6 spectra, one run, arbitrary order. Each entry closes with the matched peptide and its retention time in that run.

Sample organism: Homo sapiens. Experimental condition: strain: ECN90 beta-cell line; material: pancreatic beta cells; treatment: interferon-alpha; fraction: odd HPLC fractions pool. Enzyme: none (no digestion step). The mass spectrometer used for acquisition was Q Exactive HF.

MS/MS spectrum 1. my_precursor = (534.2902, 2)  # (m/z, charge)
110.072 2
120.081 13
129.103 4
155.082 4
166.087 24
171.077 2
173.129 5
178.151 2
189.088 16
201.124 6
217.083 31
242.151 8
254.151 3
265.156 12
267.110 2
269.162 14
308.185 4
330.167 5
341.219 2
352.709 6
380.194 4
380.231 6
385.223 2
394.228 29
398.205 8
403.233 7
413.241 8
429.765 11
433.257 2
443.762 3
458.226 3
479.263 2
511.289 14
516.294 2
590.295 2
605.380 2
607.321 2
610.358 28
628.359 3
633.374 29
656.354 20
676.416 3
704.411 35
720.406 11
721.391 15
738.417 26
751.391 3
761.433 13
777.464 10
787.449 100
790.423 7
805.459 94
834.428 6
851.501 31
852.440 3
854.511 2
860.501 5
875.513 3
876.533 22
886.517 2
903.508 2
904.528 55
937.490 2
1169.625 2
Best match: SEIQVLEHL (confidence 0.99)
Identified fragments:
H immonium 110.072
a2 189.088
b2 217.083
y2 269.162
b3 330.167
internal IQV 341.219
y3-H2O 380.194
y3 398.205
b4 458.226
internal VLEH 479.263
y4 511.289
y5 610.358
y6-H2O 720.406
y6-NH3 721.391
y6 738.417
y7 851.501
tR = 66.6 min

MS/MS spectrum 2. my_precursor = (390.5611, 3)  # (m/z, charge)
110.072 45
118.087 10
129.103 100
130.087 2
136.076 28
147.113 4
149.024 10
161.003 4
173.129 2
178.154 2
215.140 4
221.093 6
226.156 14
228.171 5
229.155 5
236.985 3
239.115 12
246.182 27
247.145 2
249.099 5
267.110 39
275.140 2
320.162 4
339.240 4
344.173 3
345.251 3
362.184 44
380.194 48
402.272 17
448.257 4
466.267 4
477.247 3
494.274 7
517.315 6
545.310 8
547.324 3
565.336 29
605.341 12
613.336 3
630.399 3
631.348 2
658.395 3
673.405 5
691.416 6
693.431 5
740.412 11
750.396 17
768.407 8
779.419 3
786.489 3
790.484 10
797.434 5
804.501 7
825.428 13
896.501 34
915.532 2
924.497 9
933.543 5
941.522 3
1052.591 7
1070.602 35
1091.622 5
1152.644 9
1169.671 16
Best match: HELPKYGVKV (confidence 0.99)
Identified fragments:
H immonium 110.072
y1 118.087
Y immonium 136.076
y3++ 173.129
internal YG 221.093
internal PK 226.156
y2-H2O 228.171
y2-NH3 229.155
a2 239.115
y2 246.182
b2-H2O 249.099
b2 267.110
internal YGV 320.162
internal LPK 339.240
y3 345.251
b3-H2O 362.184
b3 380.194
y4 402.272
internal KYGV 448.257
b4 477.247
internal PKYGV 545.310
y5 565.336
b5 605.341
internal PKYGVK 673.405
y6 693.431
a6 740.412
b6-H2O 750.396
b6 768.407
y7 790.484
a7 797.434
b7 825.428
a8 896.501
b8 924.497
b9 1052.591
parent 1169.671
tR = 35.6 min

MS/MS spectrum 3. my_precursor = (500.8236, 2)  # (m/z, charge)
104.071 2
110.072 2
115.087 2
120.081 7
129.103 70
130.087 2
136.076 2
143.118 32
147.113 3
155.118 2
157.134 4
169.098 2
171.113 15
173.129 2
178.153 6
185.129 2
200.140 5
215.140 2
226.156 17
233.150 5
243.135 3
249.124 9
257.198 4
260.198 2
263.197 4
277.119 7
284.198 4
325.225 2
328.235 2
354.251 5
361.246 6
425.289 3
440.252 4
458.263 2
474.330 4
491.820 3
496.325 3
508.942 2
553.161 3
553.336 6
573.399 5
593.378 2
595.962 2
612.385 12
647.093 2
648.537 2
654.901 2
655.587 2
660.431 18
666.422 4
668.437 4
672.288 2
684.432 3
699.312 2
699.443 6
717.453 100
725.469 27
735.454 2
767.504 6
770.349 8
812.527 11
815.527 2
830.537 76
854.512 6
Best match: GLLGSVLTIK (confidence 0.99)
Identified fragments:
y1-H2O 129.103
y1-NH3 130.087
a2 143.118
y1 147.113
b2 171.113
internal LT 215.140
y2 260.198
b3 284.198
y3 361.246
y4 474.330
parent-H2O++ 491.820
y5 573.399
y6 660.431
y7-H2O 699.443
y7 717.453
y8-H2O 812.527
y8 830.537
tR = 71.4 min

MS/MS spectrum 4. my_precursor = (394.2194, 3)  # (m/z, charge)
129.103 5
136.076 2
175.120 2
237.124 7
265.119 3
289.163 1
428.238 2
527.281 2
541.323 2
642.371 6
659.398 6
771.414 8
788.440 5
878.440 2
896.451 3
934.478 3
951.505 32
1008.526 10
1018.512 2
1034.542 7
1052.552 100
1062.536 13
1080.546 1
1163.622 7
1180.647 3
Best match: KTYETIRNR (confidence 0.99)
Identified fragments:
Y immonium 136.076
y1 175.120
internal TY-CO 237.124
internal TY 265.119
y2 289.163
y3-NH3 428.238
y4-NH3 541.323
y5-NH3 642.371
y5 659.398
y6-NH3 771.414
y6 788.440
y7-NH3 934.478
y7 951.505
y8-H2O 1034.542
y8 1052.552
parent 1180.647
tR = 23.9 min

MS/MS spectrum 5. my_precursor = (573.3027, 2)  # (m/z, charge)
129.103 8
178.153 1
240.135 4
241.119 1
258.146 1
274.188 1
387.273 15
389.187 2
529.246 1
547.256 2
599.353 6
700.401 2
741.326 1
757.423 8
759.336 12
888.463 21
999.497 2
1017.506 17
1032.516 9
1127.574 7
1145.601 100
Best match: KEMGTPDVRI (confidence 0.99)
Identified fragments:
b2-H2O 240.135
b2-NH3 241.119
b2 258.146
y3 387.273
b3 389.187
b5-H2O 529.246
b5 547.256
y5 599.353
y6 700.401
b7-H2O 741.326
y7 757.423
b7 759.336
y8 888.463
y9-H2O 999.497
y9 1017.506
parent 1145.601
tR = 41.9 min

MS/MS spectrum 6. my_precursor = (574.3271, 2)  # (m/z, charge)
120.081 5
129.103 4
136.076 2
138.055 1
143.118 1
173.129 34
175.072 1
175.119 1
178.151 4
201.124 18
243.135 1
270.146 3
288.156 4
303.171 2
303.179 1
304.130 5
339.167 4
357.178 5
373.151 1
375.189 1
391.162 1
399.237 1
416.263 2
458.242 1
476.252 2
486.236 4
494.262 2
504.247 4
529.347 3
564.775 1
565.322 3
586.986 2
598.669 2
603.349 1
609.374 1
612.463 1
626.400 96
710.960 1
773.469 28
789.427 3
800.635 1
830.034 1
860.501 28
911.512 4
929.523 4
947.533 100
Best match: SLSSFPILQR (confidence 0.99)
Identified fragments:
F immonium 120.081
a2 173.129
internal SS 175.072
y1 175.119
b2 201.124
b3-H2O 270.146
b3 288.156
y2 303.179
b4-H2O 357.178
b4 375.189
y3-NH3 399.237
y3 416.263
b5-H2O 504.247
y4 529.347
parent-H2O++ 565.322
y5-NH3 609.374
y5 626.400
y6 773.469
y7 860.501
y8-H2O 929.523
y8 947.533
tR = 65.0 min